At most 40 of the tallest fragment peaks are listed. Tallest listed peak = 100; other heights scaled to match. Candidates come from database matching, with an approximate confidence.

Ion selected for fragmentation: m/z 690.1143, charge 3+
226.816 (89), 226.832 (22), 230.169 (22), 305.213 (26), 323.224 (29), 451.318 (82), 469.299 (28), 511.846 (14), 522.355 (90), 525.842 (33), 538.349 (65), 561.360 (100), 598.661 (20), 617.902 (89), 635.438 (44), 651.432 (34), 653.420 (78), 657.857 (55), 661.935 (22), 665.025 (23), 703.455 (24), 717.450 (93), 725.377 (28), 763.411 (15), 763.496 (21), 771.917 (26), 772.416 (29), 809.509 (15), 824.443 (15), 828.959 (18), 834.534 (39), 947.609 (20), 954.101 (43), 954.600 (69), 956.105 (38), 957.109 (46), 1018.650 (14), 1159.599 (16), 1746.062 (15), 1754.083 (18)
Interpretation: (+304.21)-AK(+304.21)ELALAQIAK(+304.21)
Estimated confidence: almost certain, 99%
Modified residues: a TMTpro tag on the N-terminus, a TMTpro tag on K2 and a TMTpro tag on K11; Formula: C76[13C]21H169N17[15N]6O24; Theoretical neutral mass: 2067.3237 Da; Mass error: -1.3 ppm; Backbone bonds with an ion: 8 of 10; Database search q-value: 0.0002; Source protein: BMP family ABC transporter substrate-binding protein (B9G79_16100, A0A1Z3NBX7); Position in protein: 195-205; Organism: Bdellovibrio bacteriovorus; Observed mass: 2067.321 Da; Residues whose order the peaks leave open: A1-E3
Peak assignments:
  305.213 tag ion
  451.318 y1
  469.299 b3²⁺
  522.355 y2
  525.842 b4²⁺
  561.360 b5²⁺
  617.902 b6²⁺
  635.438 y3
  653.420 b7²⁺
  717.450 b8²⁺
  763.496 y4
  809.509 b10²⁺
  834.534 y5
  947.609 y6
  1018.650 y7

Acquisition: Sample organism: Bdellovibrio bacteriovorus HD100. Recorded for this sample: strain: HD100 and K-12 MG1655; material: cell pellet; genotype: wild type; medium: Ca/HEPES buffer. Enzyme used for proteolysis: trypsin. Tandem mass spectra were obtained on Orbitrap Fusion Lumos.